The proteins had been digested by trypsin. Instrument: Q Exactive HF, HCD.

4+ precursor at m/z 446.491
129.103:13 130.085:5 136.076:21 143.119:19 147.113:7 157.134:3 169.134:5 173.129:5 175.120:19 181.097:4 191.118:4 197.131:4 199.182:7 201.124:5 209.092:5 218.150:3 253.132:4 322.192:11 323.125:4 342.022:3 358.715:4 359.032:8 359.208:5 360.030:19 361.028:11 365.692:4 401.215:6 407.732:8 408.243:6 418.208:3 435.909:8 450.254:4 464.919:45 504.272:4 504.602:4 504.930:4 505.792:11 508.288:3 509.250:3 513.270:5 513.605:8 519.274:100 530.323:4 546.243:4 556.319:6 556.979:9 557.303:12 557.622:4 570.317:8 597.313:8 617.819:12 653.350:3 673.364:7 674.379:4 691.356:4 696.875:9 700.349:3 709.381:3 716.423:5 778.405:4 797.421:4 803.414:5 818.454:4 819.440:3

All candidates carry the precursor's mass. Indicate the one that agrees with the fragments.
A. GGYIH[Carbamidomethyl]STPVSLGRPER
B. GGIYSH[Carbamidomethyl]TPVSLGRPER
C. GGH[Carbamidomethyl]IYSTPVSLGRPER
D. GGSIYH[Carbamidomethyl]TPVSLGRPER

Best fit: B

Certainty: 90%
Fragment ions:
Y immonium: 136.08
int(PV-CO): 169.13
int(SL-CO): 173.13
y1: 175.12
int(PV): 197.13
int(SL): 201.12
y3: 401.22
y7^2: 407.73
y11^3: 435.91
y12^3: 464.92
y9^2: 505.79
y13^3: 519.27
y10^2: 556.32
y5-NH3: 597.31
y11^2: 653.35
y12^2: 696.88
y13^2: 778.41
y7-NH3: 797.42